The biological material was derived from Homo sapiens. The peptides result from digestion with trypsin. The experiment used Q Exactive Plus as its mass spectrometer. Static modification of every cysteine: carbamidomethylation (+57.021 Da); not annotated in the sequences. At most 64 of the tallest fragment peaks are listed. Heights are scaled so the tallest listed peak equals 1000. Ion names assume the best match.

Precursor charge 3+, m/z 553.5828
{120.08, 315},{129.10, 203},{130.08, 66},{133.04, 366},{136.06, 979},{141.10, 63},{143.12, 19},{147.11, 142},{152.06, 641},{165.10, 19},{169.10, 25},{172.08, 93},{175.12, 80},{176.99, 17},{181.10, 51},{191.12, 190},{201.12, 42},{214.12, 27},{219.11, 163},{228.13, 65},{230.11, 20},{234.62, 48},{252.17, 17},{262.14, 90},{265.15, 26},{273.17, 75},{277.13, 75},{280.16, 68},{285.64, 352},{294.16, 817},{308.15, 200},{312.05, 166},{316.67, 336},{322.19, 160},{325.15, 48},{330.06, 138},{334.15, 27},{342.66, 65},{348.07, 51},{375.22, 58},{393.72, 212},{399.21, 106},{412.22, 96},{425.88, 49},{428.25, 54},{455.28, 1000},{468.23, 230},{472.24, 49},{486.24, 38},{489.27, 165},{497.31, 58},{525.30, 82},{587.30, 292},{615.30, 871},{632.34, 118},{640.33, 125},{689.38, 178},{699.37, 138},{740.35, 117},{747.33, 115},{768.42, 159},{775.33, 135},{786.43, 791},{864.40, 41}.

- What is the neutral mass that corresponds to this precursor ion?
  1657.727 Da = 3 × (m/z − 1.00728).

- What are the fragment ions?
  147.11: y1 | 262.14: y2 | 375.22: y3 | 489.27: y4 | 689.38: y6 | 786.43: y7 | 393.72: y7^2 | 399.21: b3 | 129.10: y1-H2O | 130.08: y1-NH3 | 472.24: y4-NH3 | 768.42: y7-H2O | 468.23: b4-H3PO4 | 234.62: b4-H3PO4^2 | 615.30: b5-H3PO4 | 308.15: b5-H3PO4^2 | 775.33: b6-H3PO4 | 412.22: int. PTVN | 428.25: int. TVNL | 525.30: int. PTVNL | 640.33: int. PTVNLD | 120.08: F immonium | 133.04: C(cam) immonium

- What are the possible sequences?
  RNQS[Phospho]FCPTVNLDK
Chance of being right: 0.99
Runners-up: none found

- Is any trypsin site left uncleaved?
  1; cleavage was missed after R1.